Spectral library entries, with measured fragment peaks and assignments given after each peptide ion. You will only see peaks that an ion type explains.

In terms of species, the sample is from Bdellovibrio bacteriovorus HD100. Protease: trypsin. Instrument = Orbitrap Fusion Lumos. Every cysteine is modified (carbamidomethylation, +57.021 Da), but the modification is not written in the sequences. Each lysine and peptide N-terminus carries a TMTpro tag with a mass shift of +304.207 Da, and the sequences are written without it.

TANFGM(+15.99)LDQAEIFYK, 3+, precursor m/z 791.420
244.09		9 internal-DQ;
305.21		11 cleaved tag;
315.13		9 internal-DQA;
329.14		8 internal-QAE;
357.18		12 internal-LDQ;
406.26		10 b1;
433.18		8 internal-GM(+15.99)LD;
451.32		89 y1;
477.30		14 b2;
591.34		66 b3;
614.38		100 y2;
710.41		9 a4;
738.41		44 b4;
761.45		100 y3;
778.40		10 b5-NH3;
795.43		66 b5;
874.53		31 y4;
878.47		11 b6-CH4SO;
942.46		63 b6;
1003.57		17 y5;
1055.55		19 b7;
1074.61		9 y6;
1106.58		11 b8-CH4SO;
1170.58		22 b8
Match probability: 0.99

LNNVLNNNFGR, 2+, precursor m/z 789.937
305.21		27 cleaved tag;
379.21		16 y3;
390.30		38 a1;
418.30		55 b1;
476.22		17 y4-NH3;
493.25		16 y4;
532.34		24 b2;
590.27		19 y5-NH3;
607.29		16 y5;
646.38		64 b3;
704.31		18 y6-NH3;
717.46		19 a4;
721.34		28 y6;
745.45		74 b4;
780.93		10 prec-H2O²⁺;
781.42		100 prec-NH3²⁺;
834.42		46 y7;
858.54		33 b5;
933.49		21 y8;
972.58		16 b6;
1030.51		10 y9-NH3;
1047.53		33 y9;
1086.63		10 b7;
1144.55		19 y10-NH3;
1161.57		84 y10
Match probability: 0.99